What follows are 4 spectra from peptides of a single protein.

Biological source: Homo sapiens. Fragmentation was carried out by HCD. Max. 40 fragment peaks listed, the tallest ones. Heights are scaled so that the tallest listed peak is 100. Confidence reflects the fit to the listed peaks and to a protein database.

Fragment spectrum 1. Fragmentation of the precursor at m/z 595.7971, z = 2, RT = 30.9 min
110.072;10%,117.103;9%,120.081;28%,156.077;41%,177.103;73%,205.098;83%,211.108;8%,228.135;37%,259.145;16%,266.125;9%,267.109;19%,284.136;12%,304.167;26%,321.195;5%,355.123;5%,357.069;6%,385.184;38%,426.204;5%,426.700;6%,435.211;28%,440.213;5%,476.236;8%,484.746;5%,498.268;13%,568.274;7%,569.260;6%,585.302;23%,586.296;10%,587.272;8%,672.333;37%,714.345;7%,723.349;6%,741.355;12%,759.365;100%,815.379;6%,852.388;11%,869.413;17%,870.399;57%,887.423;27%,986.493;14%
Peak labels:
156.077 → y(1) +H
284.136 → y(2) +Q
385.184 → y(3) +T
498.268 → y(4) +L
585.302 → y(5) +S
672.333 → y(6) +S
759.365 → y(7) +S
887.423 → y(8) +Q
986.493 → y(9) +V
205.098 → b(2) +GF
304.167 → b(3) +V
266.125 → y(2)-H2O
267.109 → y(2)-NH3
568.274 → y(5)-NH3
741.355 → y(7)-H2O
869.413 → y(8)-H2O
870.399 → y(8)-NH3
435.211 → y(8)-H2O++
484.746 → y(9)-H2O++
177.103 → a(2)
228.135 → VQ internal
110.072 → H immonium
120.081 → F immonium
What it could be: {"GFVQSSSLTQH": "99%"}

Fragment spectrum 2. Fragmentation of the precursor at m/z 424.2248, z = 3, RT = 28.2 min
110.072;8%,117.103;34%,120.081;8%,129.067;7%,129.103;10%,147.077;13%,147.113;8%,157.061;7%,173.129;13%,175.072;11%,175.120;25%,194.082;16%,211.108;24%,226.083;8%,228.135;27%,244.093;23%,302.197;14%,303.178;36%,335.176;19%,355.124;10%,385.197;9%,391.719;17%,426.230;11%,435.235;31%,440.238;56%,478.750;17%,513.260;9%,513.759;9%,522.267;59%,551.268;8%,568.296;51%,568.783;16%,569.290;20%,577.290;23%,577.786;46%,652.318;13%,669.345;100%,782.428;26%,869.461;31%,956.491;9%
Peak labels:
175.120 → y(1) +R
303.178 → y(2) +Q
440.238 → y(3) +H
568.296 → y(4) +Q
669.345 → y(5) +T
335.176 → y(5)++
782.428 → y(6) +L
391.719 → y(6)++
869.461 → y(7) +S
435.235 → y(7)++
956.491 → y(8) +S
478.750 → y(8)++
522.267 → y(9)++ +S
228.135 → b(2) +VQ
551.268 → y(4)-NH3
652.318 → y(5)-NH3
426.230 → y(7)-H2O++
513.260 → y(9)-H2O++
577.290 → y(10)-H2O++
577.786 → y(10)-NH3++
211.108 → b(2)-NH3
147.077 → SS-CO internal
157.061 → SS-H2O internal
175.072 → SS internal
110.072 → H immonium
513.759 → y(9)-H2O++ iso1
What it could be: {"VQSSSLTQHQR": "99%"}

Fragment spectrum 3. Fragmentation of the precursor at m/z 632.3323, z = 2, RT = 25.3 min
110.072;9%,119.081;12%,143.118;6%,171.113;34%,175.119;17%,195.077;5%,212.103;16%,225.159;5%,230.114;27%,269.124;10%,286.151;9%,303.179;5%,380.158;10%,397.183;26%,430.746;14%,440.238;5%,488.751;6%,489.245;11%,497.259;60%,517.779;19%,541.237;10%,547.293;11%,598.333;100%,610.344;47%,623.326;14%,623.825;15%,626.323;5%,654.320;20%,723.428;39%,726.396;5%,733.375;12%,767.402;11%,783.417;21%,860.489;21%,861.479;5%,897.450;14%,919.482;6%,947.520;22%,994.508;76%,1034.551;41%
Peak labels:
175.119 → y(1) +R
303.179 → y(2) +Q
440.238 → y(3) +H
497.259 → y(4) +G
610.344 → y(5) +I
723.428 → y(6) +L
860.489 → y(7) +H
430.746 → y(7)++
947.520 → y(8) +S
1034.551 → y(9) +S
517.779 → y(9)++
230.114 → b(2) +TQ
541.237 → b(5) +SSH
654.320 → b(6) +L
767.402 → b(7) +I
286.151 → y(2)-NH3
212.103 → b(2)-H2O
626.323 → a(6)
623.326 → precursor-H2O++
623.825 → precursor-NH3++
143.118 → IG-CO internal
171.113 → IG internal
110.072 → H immonium
What it could be: {"TQSSHLIGHQR": "99%"}

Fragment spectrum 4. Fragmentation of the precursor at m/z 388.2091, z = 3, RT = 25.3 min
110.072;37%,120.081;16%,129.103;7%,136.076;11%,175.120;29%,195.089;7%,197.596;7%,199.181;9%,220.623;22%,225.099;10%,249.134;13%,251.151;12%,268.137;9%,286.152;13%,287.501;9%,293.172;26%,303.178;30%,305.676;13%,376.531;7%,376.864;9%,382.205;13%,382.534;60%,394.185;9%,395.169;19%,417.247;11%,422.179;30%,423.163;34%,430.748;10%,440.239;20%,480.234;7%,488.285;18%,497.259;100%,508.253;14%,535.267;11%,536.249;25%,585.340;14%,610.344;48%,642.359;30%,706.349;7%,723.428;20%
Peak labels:
175.120 → y(1) +R
303.178 → y(2) +Q
440.239 → y(3) +H
220.623 → y(3)++
497.259 → y(4) +G
249.134 → y(4)++
610.344 → y(5) +I
305.676 → y(5)++
723.428 → y(6) +L
430.748 → y(7)++ +H
287.501 → y(7)+++
286.152 → y(2)-NH3
480.234 → y(4)-NH3
422.179 → b(4)-H2O
423.163 → b(4)-NH3
535.267 → b(5)-H2O
536.249 → b(5)-NH3
268.137 → b(5)-H2O++
706.349 → b(7)-NH3
382.205 → precursor-H2O+++
382.534 → precursor-NH3+++
195.089 → GH internal
225.099 → SH internal
251.151 → HL internal
110.072 → H immonium
What it could be: {"QSSHLIGHQR": "99%"}

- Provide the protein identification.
  Neurotrophin receptor-interacting factor homolog (ZNF274, Q96GC6).

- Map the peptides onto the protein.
  GFVQSSSLTQH (543-553), VQSSSLTQHQR (545-555), TQSSHLIGHQR (629-639), QSSHLIGHQR (630-639).

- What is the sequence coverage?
  The coverage comes to 24 of 653 residues, or 4%.